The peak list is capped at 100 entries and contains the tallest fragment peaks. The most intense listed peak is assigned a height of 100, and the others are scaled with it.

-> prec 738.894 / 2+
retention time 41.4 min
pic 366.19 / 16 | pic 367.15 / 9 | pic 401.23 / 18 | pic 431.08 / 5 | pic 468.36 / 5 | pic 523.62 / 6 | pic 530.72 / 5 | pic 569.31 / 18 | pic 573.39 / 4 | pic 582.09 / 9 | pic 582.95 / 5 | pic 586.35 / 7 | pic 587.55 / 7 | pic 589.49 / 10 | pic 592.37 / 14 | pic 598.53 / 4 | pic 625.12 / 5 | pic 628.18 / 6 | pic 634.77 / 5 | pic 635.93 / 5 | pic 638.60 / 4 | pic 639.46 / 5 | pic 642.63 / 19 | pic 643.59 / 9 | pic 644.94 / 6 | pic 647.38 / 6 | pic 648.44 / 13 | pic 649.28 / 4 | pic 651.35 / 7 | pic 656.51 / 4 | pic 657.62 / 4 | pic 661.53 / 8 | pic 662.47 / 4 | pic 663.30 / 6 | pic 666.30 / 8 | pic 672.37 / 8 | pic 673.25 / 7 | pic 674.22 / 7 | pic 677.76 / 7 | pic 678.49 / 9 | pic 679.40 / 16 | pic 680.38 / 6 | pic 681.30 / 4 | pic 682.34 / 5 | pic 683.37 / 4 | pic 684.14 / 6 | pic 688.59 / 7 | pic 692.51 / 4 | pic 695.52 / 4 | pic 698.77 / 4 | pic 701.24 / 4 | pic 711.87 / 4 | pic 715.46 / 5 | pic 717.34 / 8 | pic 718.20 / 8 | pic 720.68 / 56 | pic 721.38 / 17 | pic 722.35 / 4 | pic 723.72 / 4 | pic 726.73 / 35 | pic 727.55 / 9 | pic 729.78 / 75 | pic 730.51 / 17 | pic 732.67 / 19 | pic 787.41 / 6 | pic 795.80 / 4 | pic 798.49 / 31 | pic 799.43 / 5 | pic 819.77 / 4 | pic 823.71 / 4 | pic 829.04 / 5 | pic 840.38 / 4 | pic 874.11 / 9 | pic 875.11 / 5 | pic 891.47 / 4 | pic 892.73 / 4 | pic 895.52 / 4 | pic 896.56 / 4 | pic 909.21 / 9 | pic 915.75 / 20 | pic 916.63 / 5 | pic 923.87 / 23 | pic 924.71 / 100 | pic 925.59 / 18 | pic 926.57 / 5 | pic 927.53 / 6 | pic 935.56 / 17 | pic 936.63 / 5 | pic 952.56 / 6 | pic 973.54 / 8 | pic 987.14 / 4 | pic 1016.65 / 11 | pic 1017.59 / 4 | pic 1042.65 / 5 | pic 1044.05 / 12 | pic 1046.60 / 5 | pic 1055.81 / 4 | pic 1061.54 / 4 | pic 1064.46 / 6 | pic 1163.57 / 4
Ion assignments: 729.78 p-H2O++, 798.49 y7, 569.31 y5-NH3, 935.56 y8, 679.40 b6, 589.49 y10++, 586.35 y5, 680.38 b6 isotope, 799.43 y7 isotope, 936.63 y8 isotope, 1046.60 y9-H2O, 891.47 b8, 1061.54 b10
Assignment: EAVIEHPDAVRQL, probability 0.99
Modified residues: none
Bond coverage: 5 of 12
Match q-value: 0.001
From protein: S-methylmethionine--homocysteine S-methyltransferase BHMT2 (BHMT2, Q9H2M3)
Position in protein: 47-59
Protein's organism: Homo sapiens
Neutral mass: 1475.773 Da
Cleavage: one end was not made by the enzyme
Order not shown by the fragments: E1-V3, I4-E5, P7-D8, A9-V10, R11-L13

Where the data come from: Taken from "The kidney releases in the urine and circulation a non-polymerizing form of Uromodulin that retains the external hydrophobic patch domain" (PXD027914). The sample material stems from Homo sapiens. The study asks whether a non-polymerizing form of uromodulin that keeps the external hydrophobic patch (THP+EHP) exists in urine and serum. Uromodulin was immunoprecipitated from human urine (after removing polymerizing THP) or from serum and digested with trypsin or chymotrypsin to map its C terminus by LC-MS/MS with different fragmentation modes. The sample was digested using chymotrypsin. These are CID spectra. Fragments were measured at unit resolution, so match them within 0.5 m/z.